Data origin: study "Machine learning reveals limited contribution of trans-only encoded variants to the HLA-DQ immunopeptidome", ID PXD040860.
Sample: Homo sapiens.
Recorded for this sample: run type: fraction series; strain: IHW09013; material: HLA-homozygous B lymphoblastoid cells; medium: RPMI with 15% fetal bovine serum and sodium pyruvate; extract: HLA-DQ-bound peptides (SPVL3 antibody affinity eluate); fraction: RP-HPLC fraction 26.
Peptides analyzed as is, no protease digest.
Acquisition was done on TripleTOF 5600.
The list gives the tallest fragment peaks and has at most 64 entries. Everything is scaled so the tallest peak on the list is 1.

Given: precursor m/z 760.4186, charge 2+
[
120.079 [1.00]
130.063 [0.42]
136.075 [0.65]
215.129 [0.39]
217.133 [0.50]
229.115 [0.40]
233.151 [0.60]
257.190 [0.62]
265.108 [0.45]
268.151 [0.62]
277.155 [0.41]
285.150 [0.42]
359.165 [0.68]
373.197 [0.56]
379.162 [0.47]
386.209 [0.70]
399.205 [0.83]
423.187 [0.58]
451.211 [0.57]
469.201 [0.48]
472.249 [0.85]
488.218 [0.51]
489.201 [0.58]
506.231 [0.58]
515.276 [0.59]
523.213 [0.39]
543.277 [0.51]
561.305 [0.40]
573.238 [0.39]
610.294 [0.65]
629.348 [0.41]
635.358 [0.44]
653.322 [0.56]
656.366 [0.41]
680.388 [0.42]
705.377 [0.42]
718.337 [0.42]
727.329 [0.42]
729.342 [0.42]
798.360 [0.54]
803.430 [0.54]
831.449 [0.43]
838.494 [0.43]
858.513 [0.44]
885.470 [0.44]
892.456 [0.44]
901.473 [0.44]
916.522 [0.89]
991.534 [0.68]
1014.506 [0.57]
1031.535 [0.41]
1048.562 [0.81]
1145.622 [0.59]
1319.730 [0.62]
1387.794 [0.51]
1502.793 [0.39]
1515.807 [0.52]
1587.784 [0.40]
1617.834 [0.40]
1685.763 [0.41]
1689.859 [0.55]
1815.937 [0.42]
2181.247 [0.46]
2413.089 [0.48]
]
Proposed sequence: FPNIGVEKFLELN
Match probability: 0.99
Modifications: none | Molecular formula: C72H110N16O20 | Monoisotopic mass: 1518.8082 Da | Cleavages seen: 7 of 12 | Protein: Disintegrin and metalloproteinase domain-containing protein 10 (ADAM10, O14672) | Residues whose order the peaks leave open: F1-N3, E7-K8, F9-L10, E11-L12
Fragment ions: 120.079 [immonium F], 472.249 [b4], 1048.562 [y9], 359.165 [b3], 991.534 [y8], 1145.622 [b10], 1014.506 [b9-H2O], 373.197 [y6-H2O++], 1387.794 [b12], 217.133 [a2], 892.456 [y7], 885.470 [b8], 285.150 [internal-NIG], 629.348 [y11-H2O++], 1031.535 [y9-NH3], 229.115 [y2-NH3]